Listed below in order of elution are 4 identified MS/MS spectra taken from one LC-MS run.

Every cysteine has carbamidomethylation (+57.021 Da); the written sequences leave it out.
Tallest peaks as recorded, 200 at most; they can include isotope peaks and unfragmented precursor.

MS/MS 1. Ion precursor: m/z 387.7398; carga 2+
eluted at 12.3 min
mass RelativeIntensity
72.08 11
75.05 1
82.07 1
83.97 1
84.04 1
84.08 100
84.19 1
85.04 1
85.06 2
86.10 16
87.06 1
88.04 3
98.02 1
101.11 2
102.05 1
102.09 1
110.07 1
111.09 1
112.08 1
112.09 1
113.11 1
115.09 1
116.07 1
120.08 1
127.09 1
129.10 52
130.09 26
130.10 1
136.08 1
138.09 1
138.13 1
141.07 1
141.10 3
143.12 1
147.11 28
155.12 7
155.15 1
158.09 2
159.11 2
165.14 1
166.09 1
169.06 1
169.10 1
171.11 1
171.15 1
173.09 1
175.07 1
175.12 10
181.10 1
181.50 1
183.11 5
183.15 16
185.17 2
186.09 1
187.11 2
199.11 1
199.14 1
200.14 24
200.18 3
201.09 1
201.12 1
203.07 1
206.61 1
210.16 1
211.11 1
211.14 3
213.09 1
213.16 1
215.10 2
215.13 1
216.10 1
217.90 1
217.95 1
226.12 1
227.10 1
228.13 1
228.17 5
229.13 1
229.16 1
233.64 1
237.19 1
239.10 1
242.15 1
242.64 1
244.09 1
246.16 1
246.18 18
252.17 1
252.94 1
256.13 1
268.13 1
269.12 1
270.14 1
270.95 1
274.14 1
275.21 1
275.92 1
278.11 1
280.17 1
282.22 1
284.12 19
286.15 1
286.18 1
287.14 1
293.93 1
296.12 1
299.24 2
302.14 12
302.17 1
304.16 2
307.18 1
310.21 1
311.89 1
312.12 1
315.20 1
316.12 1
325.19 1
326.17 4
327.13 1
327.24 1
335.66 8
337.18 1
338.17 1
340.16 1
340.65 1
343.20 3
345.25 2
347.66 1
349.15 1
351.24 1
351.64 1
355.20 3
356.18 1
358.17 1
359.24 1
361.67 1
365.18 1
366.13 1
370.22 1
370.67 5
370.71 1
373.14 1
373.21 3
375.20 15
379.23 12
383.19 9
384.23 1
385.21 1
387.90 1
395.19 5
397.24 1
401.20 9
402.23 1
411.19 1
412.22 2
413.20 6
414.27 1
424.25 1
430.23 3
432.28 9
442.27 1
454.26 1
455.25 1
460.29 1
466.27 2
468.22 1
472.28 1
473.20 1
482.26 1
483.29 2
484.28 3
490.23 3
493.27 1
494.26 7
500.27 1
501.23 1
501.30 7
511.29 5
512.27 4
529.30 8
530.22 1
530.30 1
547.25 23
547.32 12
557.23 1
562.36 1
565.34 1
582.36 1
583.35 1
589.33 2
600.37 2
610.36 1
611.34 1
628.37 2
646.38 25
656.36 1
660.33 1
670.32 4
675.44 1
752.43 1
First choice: KVDSVVK
Match probability: 99%
Other candidates: none
Mass error: +0.4 ppm | Protein: Small ribosomal subunit protein bS20c (KIW84_044232, A0A9D5AVR1) | Order not shown by the fragments: none
What each peak is: y1+ (147.11); y2+ (246.18); y3+ (345.25); y4+ (432.28); y6+ (646.38); b2+ (228.17); b3+ (343.20); b4+ (430.23); b5+ (529.30); b6+ (628.37); y1-H2O+ (129.10); y1-NH3+ (130.09); y2-NH3+ (229.16); y3-H2O+ (327.24); y4-H2O+ (414.27); b2-H2O+ (210.16); b2-NH3+ (211.14); b3-H2O+ (325.19); b3-NH3+ (326.17); b4-H2O+ (412.22); b4-NH3+ (413.20); b4-H2O++ (206.61); b5-H2O+ (511.29); b5-NH3+ (512.27); b6-H2O+ (610.36); b6-NH3+ (611.34); a1+ (101.11); a2+ (200.18); a3+ (315.20); a5+ (501.30); a6+ (600.37); p-NH3++ (379.23); internal VDS-H2O (284.12); internal VDS (302.14); internal VDSV (401.20); imm(V) (72.08); imm(K-NH3) (84.08); imm(D) (88.04)

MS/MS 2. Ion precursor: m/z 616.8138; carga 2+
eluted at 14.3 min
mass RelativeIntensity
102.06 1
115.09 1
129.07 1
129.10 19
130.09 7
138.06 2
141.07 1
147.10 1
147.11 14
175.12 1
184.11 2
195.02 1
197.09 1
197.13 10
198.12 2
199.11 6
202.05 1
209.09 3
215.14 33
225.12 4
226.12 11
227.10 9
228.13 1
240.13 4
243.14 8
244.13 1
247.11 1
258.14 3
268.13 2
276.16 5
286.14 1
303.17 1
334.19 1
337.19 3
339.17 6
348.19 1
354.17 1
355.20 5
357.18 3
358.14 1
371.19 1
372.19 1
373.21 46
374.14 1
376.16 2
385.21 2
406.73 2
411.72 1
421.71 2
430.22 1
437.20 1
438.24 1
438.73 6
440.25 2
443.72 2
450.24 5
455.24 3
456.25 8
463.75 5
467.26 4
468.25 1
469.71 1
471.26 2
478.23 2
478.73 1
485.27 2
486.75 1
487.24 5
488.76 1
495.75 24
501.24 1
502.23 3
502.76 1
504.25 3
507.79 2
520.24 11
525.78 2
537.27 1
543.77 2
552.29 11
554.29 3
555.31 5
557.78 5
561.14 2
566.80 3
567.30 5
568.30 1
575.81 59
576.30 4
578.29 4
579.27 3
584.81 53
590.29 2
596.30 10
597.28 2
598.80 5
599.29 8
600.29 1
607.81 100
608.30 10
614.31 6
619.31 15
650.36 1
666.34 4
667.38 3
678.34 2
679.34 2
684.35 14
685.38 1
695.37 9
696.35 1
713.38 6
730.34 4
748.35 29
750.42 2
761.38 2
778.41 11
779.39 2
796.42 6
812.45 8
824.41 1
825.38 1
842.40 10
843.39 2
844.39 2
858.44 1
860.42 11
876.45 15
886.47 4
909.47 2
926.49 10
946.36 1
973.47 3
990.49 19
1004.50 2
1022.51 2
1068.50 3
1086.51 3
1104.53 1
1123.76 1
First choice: ELNKEVM(+15.99)PEK
Match probability: 99%
Other candidates: none
Mass error: +1.0 ppm | Order not shown by the fragments: none
What each peak is: y1+ (147.11); y2+ (276.16); y3+ (373.21); y4+ (520.24); y5+ (619.31); y6+ (748.35); y7+ (876.45); y7++ (438.73); y8+ (990.49); y8++ (495.75); y9++ (552.29); b3+ (357.18); b4+ (485.27); b5+ (614.31); b6+ (713.38); b7+ (860.42); b9+ (1086.51); y1-H2O+ (129.10); y1-NH3+ (130.09); y2-H2O+ (258.14); y3-H2O+ (355.20); y4-CH4SO+ (456.25); y4-H2O+ (502.23); y5-CH4SO+ (555.31); y6-CH4SO+ (684.35); y6-H2O+ (730.34); y7-CH4SO+ (812.45); y7-H2O+ (858.44); y7-CH4SO++ (406.73); y7-NH3++ (430.22); y8-CH4SO+ (926.49); y8-NH3+ (973.47); y8-CH4SO++ (463.75); y8-H2O++ (486.75); y8-NH3++ (487.24); y9-NH3++ (543.77); b2-H2O+ (225.12); b3-H2O+ (339.17); b4-H2O+ (467.26); b4-NH3+ (468.25); b5-H2O+ (596.30); b5-NH3+ (597.28); b6-H2O+ (695.37); b6-NH3+ (696.35); b7-CH4SO+ (796.42); b7-H2O+ (842.40); b7-NH3+ (843.39); b7-H2O++ (421.71); b9-H2O+ (1068.50); a1+ (102.06); a2+ (215.14); a6+ (685.38); p-CH4SO++ (584.81); p-H2O++ (607.81); p-NH3++ (608.30); internal PE-CO (199.11); internal PE-H2O (209.09); internal PE (227.10); internal LN (228.13); internal VM(+15.99) (247.11); internal EVM(+15.99)-H2O (358.14); internal NKE (372.19); internal M(+15.99)PE (374.14); internal EVM(+15.99) (376.16); internal NKEV (471.26); internal KEVM(+15.99) (504.25)

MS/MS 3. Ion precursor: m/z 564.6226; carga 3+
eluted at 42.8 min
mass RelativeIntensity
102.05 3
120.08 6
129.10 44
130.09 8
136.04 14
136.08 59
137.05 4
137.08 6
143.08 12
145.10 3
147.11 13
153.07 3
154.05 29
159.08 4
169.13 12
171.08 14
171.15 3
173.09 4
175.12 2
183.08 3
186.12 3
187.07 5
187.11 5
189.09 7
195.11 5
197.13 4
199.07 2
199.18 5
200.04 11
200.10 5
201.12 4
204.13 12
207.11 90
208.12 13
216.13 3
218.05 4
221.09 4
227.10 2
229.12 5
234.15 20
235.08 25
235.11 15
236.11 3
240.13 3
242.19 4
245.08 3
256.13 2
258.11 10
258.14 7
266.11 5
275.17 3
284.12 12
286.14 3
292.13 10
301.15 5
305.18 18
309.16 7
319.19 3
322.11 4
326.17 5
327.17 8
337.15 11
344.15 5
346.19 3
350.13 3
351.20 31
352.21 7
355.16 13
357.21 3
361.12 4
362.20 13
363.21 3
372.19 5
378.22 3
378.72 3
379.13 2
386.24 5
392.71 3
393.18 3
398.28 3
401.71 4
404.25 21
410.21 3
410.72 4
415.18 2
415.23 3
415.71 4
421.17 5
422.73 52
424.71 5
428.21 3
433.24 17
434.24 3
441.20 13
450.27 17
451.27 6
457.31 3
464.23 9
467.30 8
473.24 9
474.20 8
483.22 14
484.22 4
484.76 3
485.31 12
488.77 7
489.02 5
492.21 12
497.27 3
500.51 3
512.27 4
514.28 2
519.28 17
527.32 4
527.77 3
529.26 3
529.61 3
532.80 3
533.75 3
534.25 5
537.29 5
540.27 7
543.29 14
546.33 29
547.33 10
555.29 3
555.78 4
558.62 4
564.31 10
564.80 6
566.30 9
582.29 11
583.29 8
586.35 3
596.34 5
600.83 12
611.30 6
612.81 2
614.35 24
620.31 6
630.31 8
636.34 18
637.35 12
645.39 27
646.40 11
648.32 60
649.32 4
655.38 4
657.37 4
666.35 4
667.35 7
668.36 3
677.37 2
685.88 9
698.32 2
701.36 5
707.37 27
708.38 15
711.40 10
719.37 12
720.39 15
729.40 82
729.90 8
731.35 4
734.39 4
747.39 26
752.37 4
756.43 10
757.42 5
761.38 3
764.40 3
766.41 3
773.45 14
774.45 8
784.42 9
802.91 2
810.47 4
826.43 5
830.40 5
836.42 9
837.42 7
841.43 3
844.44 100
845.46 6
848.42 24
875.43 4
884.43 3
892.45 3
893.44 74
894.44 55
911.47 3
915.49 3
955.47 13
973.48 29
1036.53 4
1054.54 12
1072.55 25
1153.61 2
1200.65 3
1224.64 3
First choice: SM(+15.99)SGLKVEPVEDVASK
Match probability: 99%
Other candidates: none
Mass error: +0.7 ppm | Protein: RCK N-terminal domain-containing protein (KIW84_063574, A0A9D4W978) | Order not shown by the fragments: none
What each peak is: y1+ (147.11); y2+ (234.15); y3+ (305.18); y4+ (404.25); y5+ (519.28); y6+ (648.32); y7+ (747.39); y8+ (844.44); y8++ (422.73); y9+ (973.48); y10+ (1072.55); y11+ (1200.65); y11++ (600.83); y12++ (657.37); y13++ (685.88); y14++ (729.40); y15++ (802.91); b2+ (235.08); b3+ (322.11); b4+ (379.13); b5+ (492.21); b6+ (620.31); b7+ (719.37); b8+ (848.42); b8++ (424.71); b9++ (473.24); y1-H2O+ (129.10); y1-NH3+ (130.09); y2-H2O+ (216.13); y4-H2O+ (386.24); y6-H2O+ (630.31); y8-H2O+ (826.43); y9-H2O+ (955.47); y10-H2O+ (1054.54); y10-H2O++ (527.77); y13-NH3++ (677.37); y14-H2O++ (720.39); b2-CH4SO+ (171.08); b3-CH4SO+ (258.11); b4-H2O+ (361.12); b5-CH4SO+ (428.21); b5-H2O+ (474.20); b7-CH4SO+ (655.38); b7-H2O+ (701.36); b8-CH4SO+ (784.42); b8-H2O+ (830.40); b8-H2O++ (415.71); p-CH4SO+++ (543.29); p-H2O+++ (558.62); internal AS (159.08); internal PV-CO (169.13); internal PV (197.13); internal VE-CO (201.12); internal EP (227.10); internal VE (229.12); internal SGL-H2O (240.13); internal LK (242.19); internal ED (245.08); internal SGL (258.14); internal DVA (286.14); internal VEP (326.17); internal VED (344.15); internal KVE (357.21); internal GLKV (398.28); internal PVED (441.20); internal PVEDV (540.27); internal PVEDVA (611.30); imm(E) (102.05); y6+ isotope (649.32); y14++ isotope (729.90)

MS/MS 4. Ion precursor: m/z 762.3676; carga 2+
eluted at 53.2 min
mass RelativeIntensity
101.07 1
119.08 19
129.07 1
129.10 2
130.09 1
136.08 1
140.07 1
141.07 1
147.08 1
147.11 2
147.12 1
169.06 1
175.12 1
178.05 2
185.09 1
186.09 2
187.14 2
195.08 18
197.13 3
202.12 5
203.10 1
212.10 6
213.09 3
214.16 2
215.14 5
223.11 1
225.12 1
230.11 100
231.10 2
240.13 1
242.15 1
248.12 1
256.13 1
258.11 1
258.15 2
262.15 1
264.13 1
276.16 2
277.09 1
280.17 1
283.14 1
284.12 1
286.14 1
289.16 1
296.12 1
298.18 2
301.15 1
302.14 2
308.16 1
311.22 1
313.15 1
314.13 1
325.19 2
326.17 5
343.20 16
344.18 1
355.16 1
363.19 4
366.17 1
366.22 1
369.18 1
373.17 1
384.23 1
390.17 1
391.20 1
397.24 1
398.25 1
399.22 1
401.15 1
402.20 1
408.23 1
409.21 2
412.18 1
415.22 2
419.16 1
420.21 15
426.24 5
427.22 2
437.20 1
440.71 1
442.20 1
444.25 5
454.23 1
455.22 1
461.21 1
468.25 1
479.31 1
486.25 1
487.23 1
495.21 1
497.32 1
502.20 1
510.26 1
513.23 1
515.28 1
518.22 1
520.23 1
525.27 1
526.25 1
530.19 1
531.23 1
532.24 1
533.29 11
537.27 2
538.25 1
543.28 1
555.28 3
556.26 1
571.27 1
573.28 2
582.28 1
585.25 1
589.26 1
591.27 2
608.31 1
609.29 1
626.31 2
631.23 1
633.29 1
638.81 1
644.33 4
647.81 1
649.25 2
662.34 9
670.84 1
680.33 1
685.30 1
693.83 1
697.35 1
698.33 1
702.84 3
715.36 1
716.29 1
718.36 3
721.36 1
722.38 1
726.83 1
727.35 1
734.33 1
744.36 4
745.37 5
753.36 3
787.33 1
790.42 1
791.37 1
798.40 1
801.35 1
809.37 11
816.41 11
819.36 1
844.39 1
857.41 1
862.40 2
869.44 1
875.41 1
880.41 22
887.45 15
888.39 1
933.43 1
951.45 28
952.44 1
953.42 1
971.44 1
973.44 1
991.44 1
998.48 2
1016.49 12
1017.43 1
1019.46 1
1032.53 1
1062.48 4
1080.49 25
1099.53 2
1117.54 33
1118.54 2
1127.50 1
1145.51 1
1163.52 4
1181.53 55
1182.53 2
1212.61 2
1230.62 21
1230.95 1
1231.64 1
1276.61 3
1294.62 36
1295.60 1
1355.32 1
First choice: TQITEAAM(+15.99)ELGSEK
Match probability: 99%
Other candidates: none
Mass error: +1.4 ppm | Protein: Nucleoid-associated protein (KIW84_040272, A0A9D4X9R7) | Order not shown by the fragments: T1-Q2
What each peak is: y1+ (147.11); y2+ (276.16); y3+ (363.19); y4+ (420.21); y5+ (533.29); y6+ (662.34); y7+ (809.37); y8+ (880.41); y8++ (440.71); y9+ (951.45); y10+ (1080.49); y11+ (1181.53); y11++ (591.27); y12+ (1294.62); y12++ (647.81); b2+ (230.11); b3+ (343.20); b4+ (444.25); b6+ (644.33); b7+ (715.36); b8+ (862.40); b9+ (991.44); y1-H2O+ (129.10); y1-NH3+ (130.09); y2-H2O+ (258.15); y4-H2O+ (402.20); y5-H2O+ (515.28); y7-CH4SO+ (745.37); y7-H2O+ (791.37); y8-CH4SO+ (816.41); y9-CH4SO+ (887.45); y9-H2O+ (933.43); y10-CH4SO+ (1016.49); y10-H2O+ (1062.48); y11-CH4SO+ (1117.54); y11-H2O+ (1163.52); y12-CH4SO+ (1230.62); y12-H2O+ (1276.61); y12-H2O++ (638.81); y13-H2O++ (702.84); b2-H2O+ (212.10); b2-NH3+ (213.09); b3-H2O+ (325.19); b3-NH3+ (326.17); b4-H2O+ (426.24); b4-NH3+ (427.22); b5-H2O+ (555.28); b5-NH3+ (556.26); b6-H2O+ (626.31); b7-H2O+ (697.35); b8-CH4SO+ (798.40); b8-H2O+ (844.39); b9-H2O+ (973.44); a2+ (202.12); p-H2O++ (753.36); internal IT-CO (187.14); internal IT-H2O (197.13); internal TE-CO (203.10); internal QI-CO (214.16); internal IT (215.14); internal TE (231.10); internal QI (242.15); internal M(+15.99)E (277.09); internal TEA-H2O (284.12); internal TEA (302.14); internal ITE (344.18); internal TEAA (373.17); internal M(+15.99)EL (390.17); internal ITEA (415.22); internal EAAM(+15.99) (419.16); internal AM(+15.99)EL (461.21); imm(Q) (101.07); y9+ isotope (952.44); y11-CH4SO+ isotope (1118.54); y11+ isotope (1182.53)

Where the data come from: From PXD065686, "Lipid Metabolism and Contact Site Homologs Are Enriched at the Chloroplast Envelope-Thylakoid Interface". Source organism: Lathyrus oleraceus. Recorded for this sample: material: chloroplast membrane fraction; extract: sucrose gradient membrane fraction, in-gel tryptic digest. Enzyme: trypsin. Note that the instrument was Orbitrap Eclipse.